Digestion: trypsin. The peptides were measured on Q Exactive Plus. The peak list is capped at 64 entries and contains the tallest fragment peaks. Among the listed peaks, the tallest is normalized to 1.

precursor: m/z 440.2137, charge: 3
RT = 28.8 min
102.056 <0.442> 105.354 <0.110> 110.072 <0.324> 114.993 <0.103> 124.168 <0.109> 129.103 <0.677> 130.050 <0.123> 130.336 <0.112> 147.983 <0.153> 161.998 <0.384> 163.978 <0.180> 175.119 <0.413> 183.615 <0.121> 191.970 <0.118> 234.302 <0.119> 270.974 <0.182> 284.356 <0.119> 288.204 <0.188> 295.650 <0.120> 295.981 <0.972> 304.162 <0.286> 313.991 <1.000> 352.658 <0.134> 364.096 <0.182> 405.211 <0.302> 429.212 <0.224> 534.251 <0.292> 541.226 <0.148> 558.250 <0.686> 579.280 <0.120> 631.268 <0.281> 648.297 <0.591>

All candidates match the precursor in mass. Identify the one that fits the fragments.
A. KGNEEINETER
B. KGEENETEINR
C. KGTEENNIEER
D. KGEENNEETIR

(A)
Matched b and y ions stand at 7 for A, 2 for B, 2 for C and 3 for D.

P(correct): 0.99
Assigned peaks: E immonium 102.06; y1 175.12; y2 304.16; y3 405.21; b4 429.21; y4 534.25; b5-NH3 541.23; b5 558.25; y5-NH3 631.27; y5 648.30